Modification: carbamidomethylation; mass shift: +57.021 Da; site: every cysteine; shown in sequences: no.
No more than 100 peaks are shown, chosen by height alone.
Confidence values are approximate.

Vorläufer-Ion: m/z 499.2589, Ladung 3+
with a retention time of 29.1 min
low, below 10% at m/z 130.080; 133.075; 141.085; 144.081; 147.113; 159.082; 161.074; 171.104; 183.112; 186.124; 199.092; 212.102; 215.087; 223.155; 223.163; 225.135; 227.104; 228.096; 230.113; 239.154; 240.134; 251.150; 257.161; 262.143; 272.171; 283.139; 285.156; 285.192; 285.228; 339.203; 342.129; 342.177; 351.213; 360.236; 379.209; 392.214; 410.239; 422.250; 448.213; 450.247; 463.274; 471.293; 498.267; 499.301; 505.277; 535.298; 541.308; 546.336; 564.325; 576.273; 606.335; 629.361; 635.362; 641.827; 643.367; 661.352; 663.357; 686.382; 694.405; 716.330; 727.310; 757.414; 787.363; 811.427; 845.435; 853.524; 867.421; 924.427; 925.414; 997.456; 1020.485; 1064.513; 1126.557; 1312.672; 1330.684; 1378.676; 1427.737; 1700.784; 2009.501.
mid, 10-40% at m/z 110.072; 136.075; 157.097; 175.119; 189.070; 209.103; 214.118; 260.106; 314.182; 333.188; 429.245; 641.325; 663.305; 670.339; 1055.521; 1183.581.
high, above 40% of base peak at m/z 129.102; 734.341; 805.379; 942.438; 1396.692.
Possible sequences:
1) VGGVGALHAASQDASR (confidence 0.99)
Chemical formula: C61H102N22O22 | Matched intensity: 62% | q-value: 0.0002 | Protein: Uncharacterized protein (LOC112280612, A9T2Y3) | Precursor neutral mass: 1494.755 Da | Residues whose order the peaks leave open: A14-S15
Matched peaks: 175.12 (y1+), 333.19 (y3+), 448.21 (y4+), 576.27 (y5+), 663.31 (y6+), 734.34 (y7+), 805.38 (y8+), 942.44 (y9+), 1055.52 (y10+), 1126.56 (y11+), 1183.58 (y12+), 670.34 (y14++), 1396.69 (y15+), 157.10 (b2+), 214.12 (b3+), 716.33 (y7-H2O+), 787.36 (y8-H2O+), 924.43 (y9-H2O+), 925.41 (y9-NH3+), 1378.68 (y15-H2O+), 129.10 (a2+), 186.12 (a3+), 209.10 (int HA), 212.10 (int AAS-H2O), 223.16 (int LH-CO), 230.11 (int AAS), 251.15 (int LH), 285.16 (int GVGA), 379.21 (int GALH), 110.07 (Imm-H)

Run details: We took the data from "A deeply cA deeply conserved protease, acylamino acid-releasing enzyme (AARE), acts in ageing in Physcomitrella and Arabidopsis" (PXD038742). Conditions of this sample: organism: Physcomitrella patens. Proteolytic enzyme: trypsin. Data were collected on Q Exactive.